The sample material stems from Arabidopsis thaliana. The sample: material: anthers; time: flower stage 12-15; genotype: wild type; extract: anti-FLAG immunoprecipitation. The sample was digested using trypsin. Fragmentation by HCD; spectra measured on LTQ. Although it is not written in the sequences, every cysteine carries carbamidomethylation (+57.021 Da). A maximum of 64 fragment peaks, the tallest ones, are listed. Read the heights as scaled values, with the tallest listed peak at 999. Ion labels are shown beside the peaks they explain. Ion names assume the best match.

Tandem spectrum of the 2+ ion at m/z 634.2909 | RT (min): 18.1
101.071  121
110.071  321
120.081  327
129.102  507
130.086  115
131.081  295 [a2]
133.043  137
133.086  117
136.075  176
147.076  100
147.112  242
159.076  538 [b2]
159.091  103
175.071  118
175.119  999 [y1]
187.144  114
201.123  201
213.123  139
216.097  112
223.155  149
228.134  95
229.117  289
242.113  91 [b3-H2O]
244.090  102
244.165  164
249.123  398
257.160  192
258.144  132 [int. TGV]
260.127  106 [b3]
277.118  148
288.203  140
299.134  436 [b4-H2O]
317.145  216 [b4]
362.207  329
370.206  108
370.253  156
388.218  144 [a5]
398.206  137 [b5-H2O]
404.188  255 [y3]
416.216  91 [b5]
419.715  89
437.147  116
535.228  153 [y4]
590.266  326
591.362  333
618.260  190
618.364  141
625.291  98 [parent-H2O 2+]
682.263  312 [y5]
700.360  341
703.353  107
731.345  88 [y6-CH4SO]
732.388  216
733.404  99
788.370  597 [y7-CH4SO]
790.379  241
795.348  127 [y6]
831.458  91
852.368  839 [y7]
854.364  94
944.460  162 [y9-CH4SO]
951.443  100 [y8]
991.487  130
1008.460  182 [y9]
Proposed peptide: SATGVGIM[+15.9949]MNDR [probable, 95%]
Chemical formula: C49H86N16O19S2; Cleavages seen: 9 of 11; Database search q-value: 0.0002; Observed mass: 1266.567 Da